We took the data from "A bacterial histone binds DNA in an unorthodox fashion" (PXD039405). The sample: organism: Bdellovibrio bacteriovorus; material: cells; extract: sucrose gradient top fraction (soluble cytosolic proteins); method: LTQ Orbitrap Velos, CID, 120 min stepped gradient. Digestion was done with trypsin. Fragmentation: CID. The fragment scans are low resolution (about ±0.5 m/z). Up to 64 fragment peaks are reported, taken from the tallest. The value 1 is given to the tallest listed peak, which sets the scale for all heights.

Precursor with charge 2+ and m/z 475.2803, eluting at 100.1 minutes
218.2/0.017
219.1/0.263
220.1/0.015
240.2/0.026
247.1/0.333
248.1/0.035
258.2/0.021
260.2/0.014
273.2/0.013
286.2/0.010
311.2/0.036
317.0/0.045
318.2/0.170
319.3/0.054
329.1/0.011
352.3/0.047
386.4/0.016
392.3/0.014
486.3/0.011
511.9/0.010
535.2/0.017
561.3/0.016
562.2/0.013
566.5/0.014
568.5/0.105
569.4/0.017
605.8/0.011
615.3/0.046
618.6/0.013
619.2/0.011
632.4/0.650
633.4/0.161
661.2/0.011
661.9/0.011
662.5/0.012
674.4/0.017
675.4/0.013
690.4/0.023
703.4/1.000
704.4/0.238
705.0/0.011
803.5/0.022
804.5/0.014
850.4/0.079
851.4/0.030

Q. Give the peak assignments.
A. y5 (632.4), y5++ (317.0), y6 (703.4), y6++ (352.3), y7 (850.4), b2 (247.1), b3 (318.2), b7 (803.5), y2-NH3 (258.2), y5-NH3 (615.3), a2 (219.1), y5 13C (633.4), y6 13C (704.4), b7 13C (804.5), y7 13C (851.4)

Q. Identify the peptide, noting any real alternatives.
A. VFAPLFQK
Probability: 99%

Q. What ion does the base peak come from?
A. The annotation at m/z 703.4 is y6, which stands for the last 6 residues (APLFQK), charge 1+.

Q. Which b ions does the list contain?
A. b2, b3 and b7.

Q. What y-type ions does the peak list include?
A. y5, y6 and y7.

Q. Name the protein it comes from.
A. adenosine deaminase (B9G79_02115, A0A1Z3N4P0, Bdellovibrio bacteriovorus), residues 185 to 192.